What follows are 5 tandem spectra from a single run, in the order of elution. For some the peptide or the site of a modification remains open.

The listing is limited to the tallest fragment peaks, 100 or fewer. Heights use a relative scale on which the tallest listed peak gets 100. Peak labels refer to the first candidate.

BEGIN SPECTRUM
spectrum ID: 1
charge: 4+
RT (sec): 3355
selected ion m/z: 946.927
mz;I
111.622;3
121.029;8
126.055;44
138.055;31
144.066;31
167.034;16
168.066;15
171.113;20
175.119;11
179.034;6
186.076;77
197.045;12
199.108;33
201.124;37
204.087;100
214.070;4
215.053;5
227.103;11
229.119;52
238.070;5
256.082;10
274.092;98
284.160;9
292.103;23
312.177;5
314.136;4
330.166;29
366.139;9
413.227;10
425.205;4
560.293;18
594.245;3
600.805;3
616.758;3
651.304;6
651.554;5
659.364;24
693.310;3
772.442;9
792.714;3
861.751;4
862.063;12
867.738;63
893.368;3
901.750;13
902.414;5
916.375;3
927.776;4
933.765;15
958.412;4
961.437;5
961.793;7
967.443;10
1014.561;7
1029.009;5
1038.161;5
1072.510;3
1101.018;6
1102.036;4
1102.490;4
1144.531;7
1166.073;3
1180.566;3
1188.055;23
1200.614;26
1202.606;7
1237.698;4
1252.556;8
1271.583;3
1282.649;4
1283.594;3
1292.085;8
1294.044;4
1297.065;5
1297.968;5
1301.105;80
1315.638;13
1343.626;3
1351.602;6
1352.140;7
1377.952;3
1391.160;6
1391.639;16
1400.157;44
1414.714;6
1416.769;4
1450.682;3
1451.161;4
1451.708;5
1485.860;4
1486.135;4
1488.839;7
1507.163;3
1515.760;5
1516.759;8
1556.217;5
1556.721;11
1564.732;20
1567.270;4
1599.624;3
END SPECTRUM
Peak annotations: 175.119: y1 +R; 312.177: y2 +H; 413.227: y3 +T; 560.293: y4 +F; 659.364: y5 +V; 772.442: y6 +I; 1014.561: y8 +NQ; 1200.614: y10 +GE; 600.805: y10 2+; 1315.638: y11 +D; 1414.714: y12 +V; 1515.760: y13 +T; 1029.009: y17 2+; 1072.510: y18 2+ +S; 1101.018: y19 2+ +G; 1144.531: y20 2+ +S; 1188.055: y21 2+ +S; 1252.556: y22 2+ +E; 1301.105: y23 2+ +P; 867.738: y23 3+; 1400.157: y25 2+ +PT; 933.765: y25 3+; 1450.682: y26 2+ +T; 967.443: y26 3+; 229.119: b2 +DL; 330.166: b3 +T; 1292.085: y23-H2O 2+; 1391.160: y25-H2O 2+; 1391.639: y25-NH3 2+; 201.124: a2; 138.055: ox HexNAc fragment; 144.066: ox HexNAc fragment; 168.066: ox HexNAc-2H2O; 186.076: ox HexNAc-H2O; 204.087: ox HexNAc; 274.092: ox NeuAc-H2O; 292.103: ox NeuAc; 366.139: ox HexHexNAc; 1564.732: Y0 2+; 171.113: int TP-CO; 199.108: int TP; 227.103: int PE; 314.136: int PES; 425.205: int PTPE; 1516.759: y13 13C
Match: DLTPTPESSGSFQEHTVDGENQIVFTHR with O-linked sugar of composition HexNAc1Hex1NeuAc1 (+656.228 Da); the site is not settled 90%
Neutral mass: 3783.679 Da

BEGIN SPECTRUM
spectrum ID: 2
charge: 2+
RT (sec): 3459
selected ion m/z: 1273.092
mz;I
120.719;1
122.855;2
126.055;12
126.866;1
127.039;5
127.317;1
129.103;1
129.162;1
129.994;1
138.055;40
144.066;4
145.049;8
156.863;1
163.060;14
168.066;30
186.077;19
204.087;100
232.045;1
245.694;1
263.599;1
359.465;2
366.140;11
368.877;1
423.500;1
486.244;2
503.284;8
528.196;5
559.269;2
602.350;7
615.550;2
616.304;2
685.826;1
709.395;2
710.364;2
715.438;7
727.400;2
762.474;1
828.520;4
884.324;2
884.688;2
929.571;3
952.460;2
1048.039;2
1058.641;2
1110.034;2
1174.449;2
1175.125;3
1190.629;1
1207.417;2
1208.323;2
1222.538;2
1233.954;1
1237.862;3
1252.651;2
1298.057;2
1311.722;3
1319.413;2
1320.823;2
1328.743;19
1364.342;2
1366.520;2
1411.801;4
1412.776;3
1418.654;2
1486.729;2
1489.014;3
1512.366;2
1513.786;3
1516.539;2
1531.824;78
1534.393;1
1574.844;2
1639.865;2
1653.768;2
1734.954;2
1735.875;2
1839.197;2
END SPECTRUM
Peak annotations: 503.284: y4; 602.350: y5 +V; 715.438: y6 +L; 828.520: y7 +L; 929.571: y8 +T; 727.400: b7; 709.395: b7-H2O; 129.103: a2; 138.055: ox HexNAc fragment; 144.066: ox HexNAc fragment; 168.066: ox HexNAc-2H2O; 186.077: ox HexNAc-H2O; 204.087: ox HexNAc; 366.140: ox HexHexNAc; 528.196: ox Hex2HexNAc; 1328.743: Y0; 1531.824: Y1
Match: GVN[Glycan:HexNAc2Hex5]ETLLVNELK 90%
Matched intensity: 70%; Bonds covered: 5 of 11; Neutral mass: 2544.169 Da

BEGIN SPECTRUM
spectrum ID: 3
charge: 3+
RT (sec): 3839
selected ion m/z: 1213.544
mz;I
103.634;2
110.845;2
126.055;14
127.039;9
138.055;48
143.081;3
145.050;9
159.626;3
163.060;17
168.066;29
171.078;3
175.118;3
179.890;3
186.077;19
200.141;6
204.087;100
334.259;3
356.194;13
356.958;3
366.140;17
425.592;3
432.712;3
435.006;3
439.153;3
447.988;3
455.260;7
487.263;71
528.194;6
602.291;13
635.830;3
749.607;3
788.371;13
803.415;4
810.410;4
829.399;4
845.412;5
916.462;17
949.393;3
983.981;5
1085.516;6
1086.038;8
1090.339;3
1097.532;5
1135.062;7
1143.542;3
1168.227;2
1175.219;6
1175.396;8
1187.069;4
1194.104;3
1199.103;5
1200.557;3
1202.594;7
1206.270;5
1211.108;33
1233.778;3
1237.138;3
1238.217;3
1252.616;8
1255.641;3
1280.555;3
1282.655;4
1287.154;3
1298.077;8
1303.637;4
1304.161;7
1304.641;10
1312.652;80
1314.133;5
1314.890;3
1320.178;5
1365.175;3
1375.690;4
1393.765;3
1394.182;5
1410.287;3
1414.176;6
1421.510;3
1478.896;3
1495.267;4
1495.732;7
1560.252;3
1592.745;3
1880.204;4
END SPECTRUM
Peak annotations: 175.118: y1 +R; 487.263: y5; 602.291: y6 +D; 788.371: y7 +W; 916.462: y8 +K; 983.981: y18 2+; 1097.532: y20 2+ +QV; 356.194: b3 +NLQ; 455.260: b4 +V; 803.415: b7 +YNA; 200.141: a2; 138.055: ox HexNAc fragment; 168.066: ox HexNAc-2H2O; 186.077: ox HexNAc-H2O; 204.087: ox HexNAc; 366.140: ox HexHexNAc; 528.194: ox Hex2HexNAc; 1211.108: Y0 2+; 1312.652: Y1 2+; 1414.176: Y2 2+
Match: NLQVYN[Glycan:HexNAc2Hex5]ATSNSLTVKWDPASGR as its M+1 isotope 90%
Matched intensity: 63%; Bonds covered: 9 of 21; Neutral mass: 3637.610 Da (M+1 peak)

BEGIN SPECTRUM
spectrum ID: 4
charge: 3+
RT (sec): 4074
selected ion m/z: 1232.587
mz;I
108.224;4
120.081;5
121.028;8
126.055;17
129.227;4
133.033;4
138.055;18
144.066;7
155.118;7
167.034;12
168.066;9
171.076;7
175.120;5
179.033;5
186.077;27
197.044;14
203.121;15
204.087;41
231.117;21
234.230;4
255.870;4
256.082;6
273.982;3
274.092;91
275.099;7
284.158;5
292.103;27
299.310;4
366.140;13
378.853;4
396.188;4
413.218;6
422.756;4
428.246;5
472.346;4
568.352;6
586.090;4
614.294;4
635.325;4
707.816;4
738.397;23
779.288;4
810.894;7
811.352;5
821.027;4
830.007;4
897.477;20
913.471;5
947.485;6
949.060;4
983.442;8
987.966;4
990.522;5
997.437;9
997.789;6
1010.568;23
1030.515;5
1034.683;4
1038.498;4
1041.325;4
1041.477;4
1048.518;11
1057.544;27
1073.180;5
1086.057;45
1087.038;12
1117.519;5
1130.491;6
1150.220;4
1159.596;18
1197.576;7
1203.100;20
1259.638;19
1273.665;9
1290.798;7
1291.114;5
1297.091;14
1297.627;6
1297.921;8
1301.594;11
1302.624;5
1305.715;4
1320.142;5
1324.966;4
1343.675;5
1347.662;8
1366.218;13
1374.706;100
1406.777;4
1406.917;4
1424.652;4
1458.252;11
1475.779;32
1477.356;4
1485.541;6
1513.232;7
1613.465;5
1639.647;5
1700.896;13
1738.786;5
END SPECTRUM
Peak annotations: no ion series assigned
Match: unidentified
Neutral mass: 3694.739 Da

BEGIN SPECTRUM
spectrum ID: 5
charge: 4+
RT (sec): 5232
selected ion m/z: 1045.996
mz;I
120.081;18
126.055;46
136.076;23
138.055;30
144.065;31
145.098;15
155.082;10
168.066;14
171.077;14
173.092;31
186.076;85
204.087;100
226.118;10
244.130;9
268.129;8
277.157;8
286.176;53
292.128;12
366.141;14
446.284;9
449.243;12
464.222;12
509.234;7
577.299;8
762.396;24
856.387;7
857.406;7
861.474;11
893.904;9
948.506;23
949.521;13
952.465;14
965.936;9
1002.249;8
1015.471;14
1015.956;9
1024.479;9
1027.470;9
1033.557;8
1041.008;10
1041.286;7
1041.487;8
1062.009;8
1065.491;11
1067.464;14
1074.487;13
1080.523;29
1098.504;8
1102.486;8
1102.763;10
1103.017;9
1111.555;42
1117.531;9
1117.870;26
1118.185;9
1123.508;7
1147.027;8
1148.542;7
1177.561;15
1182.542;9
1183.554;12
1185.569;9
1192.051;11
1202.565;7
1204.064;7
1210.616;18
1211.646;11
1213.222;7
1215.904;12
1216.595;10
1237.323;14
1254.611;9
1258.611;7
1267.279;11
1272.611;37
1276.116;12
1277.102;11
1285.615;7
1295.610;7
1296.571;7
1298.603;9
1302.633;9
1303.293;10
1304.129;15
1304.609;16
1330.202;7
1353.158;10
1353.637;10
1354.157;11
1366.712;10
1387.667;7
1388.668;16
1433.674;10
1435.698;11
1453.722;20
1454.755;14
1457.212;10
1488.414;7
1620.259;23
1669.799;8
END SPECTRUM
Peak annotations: 446.284: y3 +WLK; 762.396: y6 +GMQ; 861.474: y7 +V; 948.506: y8 +S; 1111.555: y9 +Y; 1210.616: y10 +V; 1366.712: y12 +GV; 1669.799: y15 +TDS; 1062.009: y19 2+; 1192.051: y21 2+ +PY; 1276.116: y23 2+ +PA; 1388.668: y25 2+ +PQ; 1457.212: y26 2+ +H; 1620.259: y29 2+ +PQT; 1080.523: y29 3+; 1177.561: y31 3+ +YQ; 173.092: b2 +TA; 286.176: b3 +I; 449.243: b4 +Y; 577.299: b5 +Q; 1024.479: b18 2+; 1353.158: b25 2+; 1183.554: y21-NH3 2+; 155.082: b2-H2O; 1015.471: b18-H2O 2+; 1015.956: b18-NH3 2+; 1065.491: b19-NH3 2+; 145.098: a2; 138.055: ox HexNAc fragment; 144.065: ox HexNAc fragment; 168.066: ox HexNAc-2H2O; 186.076: ox HexNAc-H2O; 204.087: ox HexNAc; 366.141: ox HexHexNAc; 1272.611: Y0 3+; 226.118: int QP; 244.130: int SGV; 277.157: int IY; 292.128: int YQ; 136.076: imm Y
Match: TAIYQPQTHPQPAPYGHC[Carbamidomethyl]VTDSGVVYSVGMQWLK plus O-linked sugar of composition HexNAc1Hex1 (+365.132 Da), site not determined 90%
Neutral mass: 4179.955 Da

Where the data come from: The biological material was derived from Mus musculus. Sample conditions: material: extracellular matrix deposited by neonatal dermal fibroblasts; genotype: wild type; extract: decellularized matrix, urea solubilized, deglycosylated, Lys-C/trypsin digest. The enzyme used for digestion was trypsin. The data come from LTQ Orbitrap Velos.